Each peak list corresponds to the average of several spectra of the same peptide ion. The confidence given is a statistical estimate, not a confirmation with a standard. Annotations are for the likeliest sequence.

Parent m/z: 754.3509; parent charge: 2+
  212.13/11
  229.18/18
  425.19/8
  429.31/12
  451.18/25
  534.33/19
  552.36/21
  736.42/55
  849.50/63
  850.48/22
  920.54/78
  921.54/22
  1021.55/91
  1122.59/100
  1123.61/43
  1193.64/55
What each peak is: y6 = 736.42; y7 = 849.50; y7++ = 425.19; y8 = 920.54; y9 = 1021.55; y10 = 1122.59; y11 = 1193.64; y7 isotope = 850.48; y8 isotope = 921.54; y10 isotope = 1123.61
Top hit: EGGAATTALDEVMDK 90%
Elemental formula: C61H102N16O26S | Intensity explained: 84% | Backbone bonds with an ion: 6 of 14

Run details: The biological source of the sample is Zea mays. Fragmentation technique: HCD. The fragment scans are low resolution (about ±0.5 m/z).